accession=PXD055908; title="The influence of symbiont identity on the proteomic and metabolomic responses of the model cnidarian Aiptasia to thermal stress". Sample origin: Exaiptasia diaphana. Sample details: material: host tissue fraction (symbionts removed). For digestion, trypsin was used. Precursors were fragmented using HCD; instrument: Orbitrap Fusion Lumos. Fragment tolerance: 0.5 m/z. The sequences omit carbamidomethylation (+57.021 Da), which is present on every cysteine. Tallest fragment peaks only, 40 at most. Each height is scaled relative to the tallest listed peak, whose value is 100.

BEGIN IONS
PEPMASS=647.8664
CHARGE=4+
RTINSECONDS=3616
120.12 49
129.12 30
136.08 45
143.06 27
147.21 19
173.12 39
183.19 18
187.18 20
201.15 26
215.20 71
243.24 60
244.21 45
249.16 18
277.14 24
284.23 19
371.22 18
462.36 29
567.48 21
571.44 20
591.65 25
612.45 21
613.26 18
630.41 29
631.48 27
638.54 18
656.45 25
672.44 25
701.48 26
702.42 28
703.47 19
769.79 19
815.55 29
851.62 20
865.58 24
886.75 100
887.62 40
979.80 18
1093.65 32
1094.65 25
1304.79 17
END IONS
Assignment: LEFELGQPLEKPLTQGQLAVLHK
Probability: 90%
Modifications: none
Precursor mass error: -0.3 ppm
Explained intensity: 37%
Peak assignments:
886.75  y16 2+
215.20  a2
243.24  b2
120.12  Imm-F
129.12  y1-H2O
591.65  y16 3+
865.58  y8
567.48  y5
147.21  y1
284.23  y2
1304.79  y12